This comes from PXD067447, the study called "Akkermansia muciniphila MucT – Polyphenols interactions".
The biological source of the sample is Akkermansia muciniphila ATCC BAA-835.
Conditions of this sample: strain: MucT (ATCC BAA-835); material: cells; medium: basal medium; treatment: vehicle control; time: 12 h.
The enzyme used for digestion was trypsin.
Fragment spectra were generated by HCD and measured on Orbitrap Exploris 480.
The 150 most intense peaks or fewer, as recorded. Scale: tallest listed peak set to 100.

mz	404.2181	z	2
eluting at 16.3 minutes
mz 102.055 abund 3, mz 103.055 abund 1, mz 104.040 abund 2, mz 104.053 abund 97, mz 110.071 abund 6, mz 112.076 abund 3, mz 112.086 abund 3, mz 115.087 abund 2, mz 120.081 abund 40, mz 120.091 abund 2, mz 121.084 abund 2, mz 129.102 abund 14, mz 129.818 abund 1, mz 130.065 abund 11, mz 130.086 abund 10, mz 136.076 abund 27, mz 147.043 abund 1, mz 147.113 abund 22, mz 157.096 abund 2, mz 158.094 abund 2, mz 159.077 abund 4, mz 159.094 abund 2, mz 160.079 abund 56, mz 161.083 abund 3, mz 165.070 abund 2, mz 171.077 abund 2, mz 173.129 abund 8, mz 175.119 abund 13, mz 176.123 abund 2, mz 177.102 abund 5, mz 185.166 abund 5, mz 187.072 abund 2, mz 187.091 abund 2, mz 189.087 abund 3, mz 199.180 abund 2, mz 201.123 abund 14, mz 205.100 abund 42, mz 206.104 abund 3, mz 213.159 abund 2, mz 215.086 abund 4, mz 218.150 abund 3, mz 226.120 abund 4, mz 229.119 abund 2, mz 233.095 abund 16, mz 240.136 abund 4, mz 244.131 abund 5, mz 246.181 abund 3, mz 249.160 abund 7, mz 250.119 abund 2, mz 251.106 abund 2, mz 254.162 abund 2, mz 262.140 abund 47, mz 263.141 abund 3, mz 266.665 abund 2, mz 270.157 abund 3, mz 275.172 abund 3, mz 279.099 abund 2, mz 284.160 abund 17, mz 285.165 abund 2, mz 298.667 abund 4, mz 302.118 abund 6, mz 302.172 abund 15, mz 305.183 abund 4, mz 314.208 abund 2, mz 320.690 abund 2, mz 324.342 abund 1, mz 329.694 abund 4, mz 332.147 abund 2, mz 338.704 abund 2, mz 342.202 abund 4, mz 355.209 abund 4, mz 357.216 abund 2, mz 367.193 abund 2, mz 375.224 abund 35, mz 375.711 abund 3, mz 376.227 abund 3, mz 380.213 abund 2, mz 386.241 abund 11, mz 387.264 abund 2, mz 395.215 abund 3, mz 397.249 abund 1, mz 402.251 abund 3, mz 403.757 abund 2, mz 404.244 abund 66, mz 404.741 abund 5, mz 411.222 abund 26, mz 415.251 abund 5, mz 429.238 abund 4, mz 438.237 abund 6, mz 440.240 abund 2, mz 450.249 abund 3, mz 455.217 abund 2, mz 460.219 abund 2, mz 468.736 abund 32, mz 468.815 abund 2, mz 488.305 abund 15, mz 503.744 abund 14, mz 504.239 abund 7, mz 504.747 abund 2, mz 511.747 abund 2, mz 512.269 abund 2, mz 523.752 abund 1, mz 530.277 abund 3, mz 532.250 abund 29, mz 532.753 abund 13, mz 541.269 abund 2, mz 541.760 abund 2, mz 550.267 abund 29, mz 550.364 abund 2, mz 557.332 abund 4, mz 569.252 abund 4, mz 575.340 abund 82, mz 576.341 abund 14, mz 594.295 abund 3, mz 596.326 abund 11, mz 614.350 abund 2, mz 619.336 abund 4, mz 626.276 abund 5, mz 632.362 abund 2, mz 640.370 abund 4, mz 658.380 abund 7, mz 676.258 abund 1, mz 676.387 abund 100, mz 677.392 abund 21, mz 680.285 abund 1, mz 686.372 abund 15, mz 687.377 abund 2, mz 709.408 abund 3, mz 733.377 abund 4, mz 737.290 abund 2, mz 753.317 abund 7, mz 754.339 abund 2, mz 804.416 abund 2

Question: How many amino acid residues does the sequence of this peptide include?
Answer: Its length is 7 residues.

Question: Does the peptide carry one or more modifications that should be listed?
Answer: None to report.

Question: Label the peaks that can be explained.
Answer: 147.113: y1+, 262.140: y2+, 375.224: y3+, 488.305: y4+, 575.340: y5+, 676.387: y6+, 233.095: b2+, 129.102: y1-H2O+, 130.086: y1-NH3+, 244.131: y2-H2O+, 357.216: y3-H2O+, 557.332: y5-H2O+, 658.380: y6-H2O+, 329.694: y6-H2O++, 215.086: b2-H2O+, 302.118: b3-H2O+, 205.100: a2+, 395.215: precursor-H2O++, 171.077: TS-H2O internal, 173.129: SL-CO internal, 189.087: TS internal, 201.123: SL internal, 229.119: ID internal, 284.160: TSL-H2O internal, 302.172: TSL internal, 314.208: SLI internal, 342.202: LID internal, 104.053: imm(M), 206.104: a2+ isotope, 263.141: y2+ isotope, 285.165: TSL-H2O internal isotope, 376.227: y3+ isotope, 576.341: y5+ isotope, 677.392: y6+ isotope

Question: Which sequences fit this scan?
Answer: MTSLIDK, probability 0.99